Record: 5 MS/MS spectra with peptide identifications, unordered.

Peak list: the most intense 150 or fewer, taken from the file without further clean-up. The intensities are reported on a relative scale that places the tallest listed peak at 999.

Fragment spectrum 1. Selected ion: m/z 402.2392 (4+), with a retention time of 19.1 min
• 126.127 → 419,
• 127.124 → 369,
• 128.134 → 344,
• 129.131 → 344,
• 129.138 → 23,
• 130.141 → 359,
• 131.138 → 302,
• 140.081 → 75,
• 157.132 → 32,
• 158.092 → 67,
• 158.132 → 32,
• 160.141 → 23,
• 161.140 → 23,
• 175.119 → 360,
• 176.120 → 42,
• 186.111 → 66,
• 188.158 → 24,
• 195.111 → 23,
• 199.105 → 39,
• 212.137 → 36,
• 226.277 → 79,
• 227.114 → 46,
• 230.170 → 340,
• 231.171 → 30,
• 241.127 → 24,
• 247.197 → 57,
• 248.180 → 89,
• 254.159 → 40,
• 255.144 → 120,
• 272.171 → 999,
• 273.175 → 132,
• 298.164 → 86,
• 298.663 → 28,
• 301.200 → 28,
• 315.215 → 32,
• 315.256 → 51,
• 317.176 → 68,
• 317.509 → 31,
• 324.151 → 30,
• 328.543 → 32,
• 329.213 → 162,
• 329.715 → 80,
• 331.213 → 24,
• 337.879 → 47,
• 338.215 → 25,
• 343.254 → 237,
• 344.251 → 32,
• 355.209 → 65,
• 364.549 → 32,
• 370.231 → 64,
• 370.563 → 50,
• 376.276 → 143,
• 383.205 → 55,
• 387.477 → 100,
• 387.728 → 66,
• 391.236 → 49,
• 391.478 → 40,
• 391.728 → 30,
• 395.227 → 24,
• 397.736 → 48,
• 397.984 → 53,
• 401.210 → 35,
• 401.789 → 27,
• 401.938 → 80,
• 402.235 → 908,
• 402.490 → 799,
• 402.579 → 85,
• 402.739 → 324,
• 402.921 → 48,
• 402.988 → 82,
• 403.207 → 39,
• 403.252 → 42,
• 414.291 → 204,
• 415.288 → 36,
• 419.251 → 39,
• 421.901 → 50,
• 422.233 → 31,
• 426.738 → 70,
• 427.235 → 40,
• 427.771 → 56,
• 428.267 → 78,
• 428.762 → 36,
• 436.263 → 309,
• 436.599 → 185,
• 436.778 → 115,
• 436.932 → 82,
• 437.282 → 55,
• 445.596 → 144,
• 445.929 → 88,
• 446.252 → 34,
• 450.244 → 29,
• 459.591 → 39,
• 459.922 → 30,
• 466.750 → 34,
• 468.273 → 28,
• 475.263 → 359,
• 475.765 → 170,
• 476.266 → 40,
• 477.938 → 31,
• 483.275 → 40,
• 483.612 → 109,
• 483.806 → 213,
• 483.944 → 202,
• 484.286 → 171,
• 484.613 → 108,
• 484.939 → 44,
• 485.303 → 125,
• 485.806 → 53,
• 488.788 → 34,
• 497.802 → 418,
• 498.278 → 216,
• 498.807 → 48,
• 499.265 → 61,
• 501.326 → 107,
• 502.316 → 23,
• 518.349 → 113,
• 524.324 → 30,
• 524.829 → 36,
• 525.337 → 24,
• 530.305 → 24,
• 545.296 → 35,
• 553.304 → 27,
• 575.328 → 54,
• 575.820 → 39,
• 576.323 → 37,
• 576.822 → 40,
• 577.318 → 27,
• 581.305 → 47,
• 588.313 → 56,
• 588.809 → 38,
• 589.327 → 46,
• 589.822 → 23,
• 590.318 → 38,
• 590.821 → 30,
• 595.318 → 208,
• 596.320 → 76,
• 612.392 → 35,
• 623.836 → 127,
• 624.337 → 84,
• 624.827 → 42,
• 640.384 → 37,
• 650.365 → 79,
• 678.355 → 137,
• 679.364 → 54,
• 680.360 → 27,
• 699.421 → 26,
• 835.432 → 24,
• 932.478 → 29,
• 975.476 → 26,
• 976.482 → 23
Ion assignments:
mz,ion
175.119,y1 +R
272.171,y2 +P
595.318,y5 +PPE
298.164,y5 2+
426.738,y7 2+ +TR
475.263,y8 2+ +P
317.176,y8 3+
421.901,y11 3+ +ASR
343.254,b1 +[TMT6plex]-L
414.291,b2 +A
501.326,b3 +S
329.213,b4 2+ +R
428.267,b6 2+ +PT
337.879,b7 3+ +R
370.231,b8 3+ +P
445.596,b10 3+ +PE
158.092,y1-NH3
254.159,y2-H2O
255.144,y2-NH3
383.205,y3-H2O
241.127,y4-NH3 2+
835.432,y7-NH3
466.750,y8-NH3 2+
588.313,y10-NH3 2+
623.836,y11-NH3 2+
497.802,b7-NH3 2+
315.256,a1
397.736,precursor-H2O 4+
397.984,precursor-NH3 4+
195.111,int. PP
199.105,int. PT
355.209,int. RPT
678.355,int. PTRPPE
230.170,tag ion
126.127,reporter ion
127.124,reporter ion
128.134,reporter ion
129.131,reporter ion
129.138,reporter ion
130.141,reporter ion
131.138,reporter ion
176.120,y1 13C
231.171,tag ion 13C
273.175,y2 13C
298.663,y5 2+ 13C
317.509,y8 3+ 13C
329.715,b4 2+ 13C
338.215,b7 3+ 13C
370.563,b8 3+ 13C
422.233,y11 3+ 13C
445.929,b10 3+ 13C
475.765,y8 2+ 13C
476.266,y8 2+ 13C2
596.320,y5 13C
624.337,y11-NH3 2+ 13C
679.364,int. PTRPPE 13C
Top hit: [TMT6plex]-LASRPTRPPEPR, 99%
Theoretical neutral mass: 1604.9314 Da
Precursor mass error: -2.3 ppm
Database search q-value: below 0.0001
Protein match: La-related protein 1 (LARP1, Q6PKG0)
Location: 268-279
Organism: Homo sapiens
Measured neutral mass: 1604.928 Da
Residues the ladder does not order: P9-E10

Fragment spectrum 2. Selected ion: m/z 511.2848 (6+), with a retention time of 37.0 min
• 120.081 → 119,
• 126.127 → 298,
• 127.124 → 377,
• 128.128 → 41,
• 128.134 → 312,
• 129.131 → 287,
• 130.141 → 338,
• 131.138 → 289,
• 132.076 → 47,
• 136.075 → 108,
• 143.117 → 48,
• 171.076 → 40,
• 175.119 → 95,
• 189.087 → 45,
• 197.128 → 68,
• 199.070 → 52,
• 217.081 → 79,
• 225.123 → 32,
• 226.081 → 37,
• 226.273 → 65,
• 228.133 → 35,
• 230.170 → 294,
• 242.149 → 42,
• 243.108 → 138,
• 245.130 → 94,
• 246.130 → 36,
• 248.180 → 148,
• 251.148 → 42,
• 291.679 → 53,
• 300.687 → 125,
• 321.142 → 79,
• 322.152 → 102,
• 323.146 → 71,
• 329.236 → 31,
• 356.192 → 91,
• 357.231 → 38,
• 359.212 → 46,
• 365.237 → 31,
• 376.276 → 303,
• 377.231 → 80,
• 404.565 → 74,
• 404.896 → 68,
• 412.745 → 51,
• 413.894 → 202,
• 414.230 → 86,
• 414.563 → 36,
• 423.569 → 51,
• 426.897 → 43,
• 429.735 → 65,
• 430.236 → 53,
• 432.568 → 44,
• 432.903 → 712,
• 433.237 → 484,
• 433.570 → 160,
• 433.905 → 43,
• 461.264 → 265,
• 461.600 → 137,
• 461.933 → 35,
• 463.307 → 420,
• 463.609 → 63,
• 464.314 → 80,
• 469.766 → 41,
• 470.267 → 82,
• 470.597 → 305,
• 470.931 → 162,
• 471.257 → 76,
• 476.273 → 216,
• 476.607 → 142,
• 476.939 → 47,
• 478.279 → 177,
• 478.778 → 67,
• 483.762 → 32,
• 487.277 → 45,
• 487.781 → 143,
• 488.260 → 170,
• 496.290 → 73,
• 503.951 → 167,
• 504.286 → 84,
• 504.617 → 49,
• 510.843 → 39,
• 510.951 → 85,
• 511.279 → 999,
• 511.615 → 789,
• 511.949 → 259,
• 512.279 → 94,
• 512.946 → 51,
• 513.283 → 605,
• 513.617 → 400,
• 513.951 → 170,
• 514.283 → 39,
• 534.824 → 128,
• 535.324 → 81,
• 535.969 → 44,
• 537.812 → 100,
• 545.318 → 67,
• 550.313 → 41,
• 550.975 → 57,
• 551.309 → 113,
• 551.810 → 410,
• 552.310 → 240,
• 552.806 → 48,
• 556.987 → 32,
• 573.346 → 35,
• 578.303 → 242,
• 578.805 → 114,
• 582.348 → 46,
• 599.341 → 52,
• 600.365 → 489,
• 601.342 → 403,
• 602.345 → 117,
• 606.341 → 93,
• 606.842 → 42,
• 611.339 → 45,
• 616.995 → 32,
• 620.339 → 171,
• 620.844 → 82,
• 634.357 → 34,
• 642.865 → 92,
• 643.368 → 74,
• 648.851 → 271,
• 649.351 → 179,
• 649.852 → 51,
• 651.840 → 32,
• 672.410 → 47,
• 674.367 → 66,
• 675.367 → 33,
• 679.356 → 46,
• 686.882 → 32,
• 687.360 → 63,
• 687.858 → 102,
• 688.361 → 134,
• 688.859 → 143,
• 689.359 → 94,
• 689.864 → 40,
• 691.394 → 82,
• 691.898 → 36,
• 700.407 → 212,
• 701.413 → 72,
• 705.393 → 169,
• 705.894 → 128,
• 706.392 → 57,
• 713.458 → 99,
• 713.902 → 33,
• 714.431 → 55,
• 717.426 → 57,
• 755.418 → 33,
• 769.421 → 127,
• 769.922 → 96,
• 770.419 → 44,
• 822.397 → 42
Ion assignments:
mz,ion
376.276,y1 +K[TMT6plex]
463.307,y2 +S
600.365,y3 +H
300.687,y3 2+
357.231,y4 2+ +L
478.279,y6 2+ +NQ
534.824,y7 2+ +I
599.341,y8 2+ +E
642.865,y9 2+ +S
359.212,b1 +[TMT6plex]-E
488.260,b2 +E
487.781,b4 2+ +K[TMT6plex]E
551.810,b5 2+ +Q
620.339,b6 2+ +H
413.894,b6 3+
648.851,b7 2+ +G
432.903,b7 3+
705.393,b8 2+ +L
470.597,b8 3+
769.421,b9 2+ +Q
513.283,b9 3+
550.975,b10 3+ +L
291.679,y3-H2O 2+
412.745,y5-NH3 2+
469.766,y6-NH3 2+
611.339,b6-H2O 2+
189.087,int. SE-CO
199.070,int. SE-H2O
217.081,int. SE
228.133,int. IN
242.149,int. LQ
243.108,int. NQ
251.148,int. LH
323.146,int. QHG
356.192,int. INQ
230.170,tag ion
126.127,reporter ion
127.124,reporter ion
128.128,reporter ion
128.134,reporter ion
129.131,reporter ion
130.141,reporter ion
131.138,reporter ion
414.230,b6 3+ 13C
414.563,b6 3+ 13C2
433.237,b7 3+ 13C
433.570,b7 3+ 13C2
433.905,b7 3+ 13C3
464.314,y2 13C
470.931,b8 3+ 13C
478.778,y6 2+ 13C
513.617,b9 3+ 13C
513.951,b9 3+ 13C2
514.283,b9 3+ 13C3
535.324,y7 2+ 13C
551.309,b10 3+ 13C
552.310,b5 2+ 13C
620.844,b6 2+ 13C
643.368,y9 2+ 13C
649.351,b7 2+ 13C
649.852,b7 2+ 13C2
705.894,b8 2+ 13C
706.392,b8 2+ 13C2
769.922,b9 2+ 13C
770.419,b9 2+ 13C2
Top hit: [TMT6plex]-EEK[TMT6plex]EQHGLQLQSEINQLHSK[TMT6plex], 99%
Theoretical neutral mass: 3061.6765 Da
Precursor mass error: -3.7 ppm
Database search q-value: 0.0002
Protein match: Early endosome antigen 1 (EEA1, Q15075)
Location: 403-422
Organism: Homo sapiens
Measured neutral mass: 3061.665 Da
Residues the ladder does not order: K3-E4, N15-Q16

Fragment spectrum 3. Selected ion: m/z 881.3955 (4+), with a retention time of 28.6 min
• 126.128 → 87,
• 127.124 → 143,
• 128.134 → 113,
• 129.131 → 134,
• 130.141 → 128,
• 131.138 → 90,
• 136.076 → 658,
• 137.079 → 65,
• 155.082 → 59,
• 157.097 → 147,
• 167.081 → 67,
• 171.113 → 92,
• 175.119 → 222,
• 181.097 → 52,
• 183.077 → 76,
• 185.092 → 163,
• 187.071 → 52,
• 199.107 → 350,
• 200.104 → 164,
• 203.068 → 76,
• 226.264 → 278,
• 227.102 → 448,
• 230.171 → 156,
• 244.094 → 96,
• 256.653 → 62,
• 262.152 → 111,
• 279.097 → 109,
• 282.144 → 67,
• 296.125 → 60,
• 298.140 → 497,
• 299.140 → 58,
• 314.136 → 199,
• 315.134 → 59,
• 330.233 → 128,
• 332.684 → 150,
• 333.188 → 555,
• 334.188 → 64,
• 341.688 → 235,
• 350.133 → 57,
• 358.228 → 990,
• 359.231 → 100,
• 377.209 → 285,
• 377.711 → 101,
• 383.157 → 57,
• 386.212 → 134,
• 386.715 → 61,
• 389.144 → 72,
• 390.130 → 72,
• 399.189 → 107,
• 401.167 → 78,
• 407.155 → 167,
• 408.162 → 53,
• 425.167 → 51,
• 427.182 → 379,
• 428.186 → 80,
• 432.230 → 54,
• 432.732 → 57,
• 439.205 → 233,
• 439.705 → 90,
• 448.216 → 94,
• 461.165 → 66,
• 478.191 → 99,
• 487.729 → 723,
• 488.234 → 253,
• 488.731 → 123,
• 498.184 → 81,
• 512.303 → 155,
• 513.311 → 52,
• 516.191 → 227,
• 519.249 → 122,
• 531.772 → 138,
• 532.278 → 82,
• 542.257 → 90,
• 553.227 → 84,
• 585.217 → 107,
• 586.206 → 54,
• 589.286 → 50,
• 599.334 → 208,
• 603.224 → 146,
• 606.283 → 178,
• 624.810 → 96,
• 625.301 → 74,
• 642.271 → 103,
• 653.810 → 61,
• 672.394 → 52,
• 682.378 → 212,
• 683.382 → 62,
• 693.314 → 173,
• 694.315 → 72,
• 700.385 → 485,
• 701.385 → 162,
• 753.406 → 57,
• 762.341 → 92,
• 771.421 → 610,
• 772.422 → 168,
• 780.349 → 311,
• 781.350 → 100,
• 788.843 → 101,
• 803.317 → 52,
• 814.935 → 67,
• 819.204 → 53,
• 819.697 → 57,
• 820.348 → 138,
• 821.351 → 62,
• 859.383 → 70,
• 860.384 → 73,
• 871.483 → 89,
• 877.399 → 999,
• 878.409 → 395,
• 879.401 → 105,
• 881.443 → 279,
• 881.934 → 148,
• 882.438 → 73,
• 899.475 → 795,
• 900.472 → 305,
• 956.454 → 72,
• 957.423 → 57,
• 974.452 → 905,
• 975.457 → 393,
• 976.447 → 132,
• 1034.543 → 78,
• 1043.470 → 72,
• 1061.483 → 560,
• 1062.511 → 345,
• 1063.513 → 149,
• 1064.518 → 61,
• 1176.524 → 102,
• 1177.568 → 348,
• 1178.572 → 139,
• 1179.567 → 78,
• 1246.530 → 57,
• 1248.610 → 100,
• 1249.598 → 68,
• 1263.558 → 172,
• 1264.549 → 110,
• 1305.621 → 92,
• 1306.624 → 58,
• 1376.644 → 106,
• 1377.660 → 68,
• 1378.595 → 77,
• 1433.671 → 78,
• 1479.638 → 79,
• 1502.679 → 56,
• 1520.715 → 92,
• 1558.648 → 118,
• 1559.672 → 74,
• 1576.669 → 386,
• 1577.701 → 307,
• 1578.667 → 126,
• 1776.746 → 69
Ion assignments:
mz,ion
175.119,y1 +R
262.152,y2 +S
333.188,y3 +A
448.216,y4 +D
519.249,y5 +A
606.283,y6 +S
693.314,y7 +S
780.349,y8 +S
877.399,y9 +P
439.205,y9 2+
974.452,y10 +P
487.729,y10 2+
1061.483,y11 +S
1176.524,y12 +D
1263.558,y13 +S
1479.638,y15 +TD
1576.669,y16 +P
788.843,y16 2+
1776.746,y18 +AE
358.228,b1 +[TMT6plex]-Q
512.303,b3 +PG
599.334,b4 +S
700.385,b5 +T
771.421,b6 +A
899.475,b7 +Q
1177.568,b9 +YD
1248.610,b10 +A
1305.621,b11 +G
1376.644,b12 +A
1433.671,b13 +G
1520.715,b14 +S
762.341,y8-H2O
859.383,y9-H2O
860.384,y9-NH3
956.454,y10-H2O
957.423,y10-NH3
1043.470,y11-H2O
1246.530,y13-NH3
1558.648,y16-H2O
682.378,b5-H2O
753.406,b6-H2O
330.233,a1
871.483,a7
155.082,int. PG
157.097,int. SP-CO
167.081,int. SP-H2O
171.113,int. PT-CO
181.097,int. PT-H2O
185.092,int. SP
187.071,int. DA
199.107,int. PT
200.104,int. AQ
203.068,int. DS
227.102,int. PE
244.094,int. DAG
279.097,int. YD
282.144,int. SPP
296.125,int. SPE-H2O
298.140,int. PEA
314.136,int. SPE
350.133,int. YDA
399.189,int. AEPT
401.167,int. PTDS
407.155,int. QYD
427.182,int. PEAE
478.191,int. AQYD
516.191,int. PTDSD
542.257,int. PGSTAQ
603.224,int. PTDSDS
136.076,immonium Y
230.171,tag ion
126.128,reporter ion
127.124,reporter ion
128.134,reporter ion
129.131,reporter ion
130.141,reporter ion
131.138,reporter ion
137.079,immonium Y 13C
299.140,int. PEA 13C
334.188,y3 13C
359.231,b1 13C
408.162,int. QYD 13C
428.186,int. PEAE 13C
439.705,y9 2+ 13C
488.234,y10 2+ 13C
513.311,b3 13C
683.382,b5-H2O 13C
694.315,y7 13C
701.385,b5 13C
772.422,b6 13C
781.350,y8 13C
878.409,y9 13C
900.472,b7 13C
975.457,y10 13C
1178.572,b9 13C
1179.567,b9 13C2
1306.624,b11 13C
Top hit: [TMT6plex]-QPGSTAQYDAGAGSPEAEPTDSDSPPSSSADASR, 99%
Theoretical neutral mass: 3521.5505 Da
Precursor mass error: +0.7 ppm
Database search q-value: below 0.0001
Protein match: Cyclin-G-associated kinase (GAK, O14976)
Location: 757-790
Organism: Homo sapiens
Measured neutral mass: 3521.553 Da
Residues the ladder does not order: P2-G3, Y8-D9, P15-E16, A17-E18, T20-D21

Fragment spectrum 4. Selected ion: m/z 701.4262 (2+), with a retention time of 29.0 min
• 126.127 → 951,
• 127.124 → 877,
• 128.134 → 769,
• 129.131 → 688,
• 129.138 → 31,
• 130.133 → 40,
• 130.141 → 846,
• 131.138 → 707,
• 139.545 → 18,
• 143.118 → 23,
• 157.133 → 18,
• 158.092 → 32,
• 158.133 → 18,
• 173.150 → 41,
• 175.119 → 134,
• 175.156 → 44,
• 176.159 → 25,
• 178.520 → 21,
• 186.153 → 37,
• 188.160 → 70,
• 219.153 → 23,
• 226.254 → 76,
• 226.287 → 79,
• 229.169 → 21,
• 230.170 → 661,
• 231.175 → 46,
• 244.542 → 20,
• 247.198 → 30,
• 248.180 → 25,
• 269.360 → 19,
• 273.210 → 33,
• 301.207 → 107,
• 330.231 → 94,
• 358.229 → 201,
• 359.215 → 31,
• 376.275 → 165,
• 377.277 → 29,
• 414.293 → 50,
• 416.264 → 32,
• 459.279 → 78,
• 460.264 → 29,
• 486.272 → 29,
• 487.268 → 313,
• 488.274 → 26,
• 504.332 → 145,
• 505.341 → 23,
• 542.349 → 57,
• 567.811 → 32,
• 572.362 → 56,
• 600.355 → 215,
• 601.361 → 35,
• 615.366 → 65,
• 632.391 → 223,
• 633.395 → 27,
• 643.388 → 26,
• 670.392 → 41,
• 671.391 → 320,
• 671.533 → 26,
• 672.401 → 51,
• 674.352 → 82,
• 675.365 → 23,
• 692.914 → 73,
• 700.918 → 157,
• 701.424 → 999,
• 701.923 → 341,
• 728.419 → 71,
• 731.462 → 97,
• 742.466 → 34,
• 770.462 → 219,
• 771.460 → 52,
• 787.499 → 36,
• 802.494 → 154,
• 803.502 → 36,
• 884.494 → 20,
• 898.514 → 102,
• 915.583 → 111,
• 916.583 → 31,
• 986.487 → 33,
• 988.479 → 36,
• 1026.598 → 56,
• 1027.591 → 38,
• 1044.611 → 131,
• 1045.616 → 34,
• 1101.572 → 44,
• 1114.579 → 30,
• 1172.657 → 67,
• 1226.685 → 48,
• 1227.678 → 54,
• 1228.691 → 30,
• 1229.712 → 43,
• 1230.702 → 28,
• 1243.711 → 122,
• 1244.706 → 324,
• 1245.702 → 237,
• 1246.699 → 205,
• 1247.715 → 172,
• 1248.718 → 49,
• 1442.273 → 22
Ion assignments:
mz,ion
376.275,y1 +K[TMT6plex]
504.332,y2 +Q
632.391,y3 +Q
731.462,y4 +V
802.494,y5 +A
915.583,y6 +L
1044.611,y7 +E
358.229,b1 +[TMT6plex]-Q
487.268,b2 +E
600.355,b3 +L
671.391,b4 +A
770.462,b5 +V
898.514,b6 +Q
615.366,y3-NH3
1026.598,y7-H2O
330.231,a1
459.279,a2
572.362,a3
742.466,a5
692.914,precursor-NH3 2+
701.424,precursor 2+
230.170,tag ion
126.127,reporter ion
127.124,reporter ion
128.134,reporter ion
129.131,reporter ion
129.138,reporter ion
130.133,reporter ion
130.141,reporter ion
131.138,reporter ion
231.175,tag ion 13C
377.277,y1 13C
488.274,b2 13C
601.361,b3 13C
633.395,y3 13C
701.923,precursor 2+ 13C
771.460,b5 13C
803.502,y5 13C
916.583,y6 13C
1045.616,y7 13C
Top hit: [TMT6plex]-QELAVQQK[TMT6plex], 99%
Theoretical neutral mass: 1400.8393 Da
Precursor mass error: -1.0 ppm
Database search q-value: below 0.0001
Protein match: Nuclear distribution protein nudE homolog 1 (NDE1, Q9NXR1)
Location: 178-185
Organism: Homo sapiens
Measured neutral mass: 1400.838 Da
Residues the ladder does not order: none

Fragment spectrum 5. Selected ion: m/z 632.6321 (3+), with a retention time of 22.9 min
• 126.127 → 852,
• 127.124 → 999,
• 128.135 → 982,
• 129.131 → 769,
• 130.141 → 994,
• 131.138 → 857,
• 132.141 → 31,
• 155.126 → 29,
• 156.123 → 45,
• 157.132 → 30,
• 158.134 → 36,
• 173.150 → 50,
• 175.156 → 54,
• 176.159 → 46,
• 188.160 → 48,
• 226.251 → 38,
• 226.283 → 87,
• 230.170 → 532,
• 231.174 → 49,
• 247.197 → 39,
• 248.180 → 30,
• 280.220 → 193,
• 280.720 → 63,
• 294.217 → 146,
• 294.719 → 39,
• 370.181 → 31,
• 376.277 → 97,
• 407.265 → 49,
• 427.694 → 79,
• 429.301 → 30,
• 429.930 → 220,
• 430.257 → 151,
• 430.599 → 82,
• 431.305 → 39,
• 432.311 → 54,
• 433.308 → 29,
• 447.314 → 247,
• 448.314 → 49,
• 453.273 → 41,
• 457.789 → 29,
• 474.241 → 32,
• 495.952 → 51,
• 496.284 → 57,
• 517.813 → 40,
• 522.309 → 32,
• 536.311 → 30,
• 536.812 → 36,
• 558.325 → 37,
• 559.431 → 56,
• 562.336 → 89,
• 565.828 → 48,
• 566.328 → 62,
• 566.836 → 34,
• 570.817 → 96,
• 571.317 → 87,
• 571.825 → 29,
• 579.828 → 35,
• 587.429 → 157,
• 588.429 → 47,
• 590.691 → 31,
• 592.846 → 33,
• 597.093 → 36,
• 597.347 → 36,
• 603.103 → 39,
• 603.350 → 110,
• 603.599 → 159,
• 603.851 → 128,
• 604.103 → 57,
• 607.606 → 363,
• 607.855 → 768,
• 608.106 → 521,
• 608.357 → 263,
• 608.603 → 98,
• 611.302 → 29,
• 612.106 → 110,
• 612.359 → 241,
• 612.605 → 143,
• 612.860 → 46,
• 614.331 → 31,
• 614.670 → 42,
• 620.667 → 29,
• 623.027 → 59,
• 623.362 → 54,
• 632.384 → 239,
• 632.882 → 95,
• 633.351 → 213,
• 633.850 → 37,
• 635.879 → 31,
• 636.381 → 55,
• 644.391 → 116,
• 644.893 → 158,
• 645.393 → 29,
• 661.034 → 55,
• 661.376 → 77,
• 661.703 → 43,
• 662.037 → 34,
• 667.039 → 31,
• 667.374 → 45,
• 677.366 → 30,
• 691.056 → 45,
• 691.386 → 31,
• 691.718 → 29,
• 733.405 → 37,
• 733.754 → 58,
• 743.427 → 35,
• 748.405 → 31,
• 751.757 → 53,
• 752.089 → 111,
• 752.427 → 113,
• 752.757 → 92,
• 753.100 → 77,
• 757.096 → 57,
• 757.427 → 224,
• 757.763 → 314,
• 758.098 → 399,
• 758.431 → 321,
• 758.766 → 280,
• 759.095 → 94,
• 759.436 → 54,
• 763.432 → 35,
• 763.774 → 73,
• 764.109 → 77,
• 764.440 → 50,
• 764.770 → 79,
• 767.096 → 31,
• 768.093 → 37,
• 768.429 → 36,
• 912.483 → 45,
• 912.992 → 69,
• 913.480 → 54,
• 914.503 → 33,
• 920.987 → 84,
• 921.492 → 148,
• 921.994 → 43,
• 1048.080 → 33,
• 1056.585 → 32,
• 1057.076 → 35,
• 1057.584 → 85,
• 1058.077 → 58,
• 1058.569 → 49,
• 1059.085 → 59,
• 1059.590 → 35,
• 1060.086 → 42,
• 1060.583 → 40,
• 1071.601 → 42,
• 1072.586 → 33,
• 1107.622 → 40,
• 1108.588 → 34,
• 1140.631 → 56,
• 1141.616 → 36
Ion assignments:
mz,ion
376.277,y1 +K[TMT6plex]
748.405,y4 +DEQ
474.241,b2 +[TMT6plex]-DE
611.302,b3 +H
370.181,b4 2+ +Q
427.694,b5 2+ +D
230.170,tag ion
126.127,reporter ion
127.124,reporter ion
128.135,reporter ion
129.131,reporter ion
130.141,reporter ion
131.138,reporter ion
132.141,reporter ion 13C
231.174,tag ion 13C
Top hit: [TMT6plex]-DEHQDFM[Oxidation]DEQK[TMT6plex], 90%
Theoretical neutral mass: 1894.8773 Da
Precursor mass error: -1.5 ppm
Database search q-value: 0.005
Protein match: Small ribosomal subunit protein mS33 (MRPS33, Q9Y291)
Location: 73-83
Organism: Homo sapiens
Measured neutral mass: 1894.874 Da
Residues the ladder does not order: D1-E2, F6-M7, D8-Q10

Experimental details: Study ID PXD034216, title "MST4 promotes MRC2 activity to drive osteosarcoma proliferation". The sample was prepared from Homo sapiens. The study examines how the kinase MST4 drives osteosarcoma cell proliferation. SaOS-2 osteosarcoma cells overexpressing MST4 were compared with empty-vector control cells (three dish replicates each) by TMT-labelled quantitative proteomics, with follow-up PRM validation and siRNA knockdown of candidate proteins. Enzyme used for proteolysis: trypsin. Instrument: Orbitrap Fusion, HCD.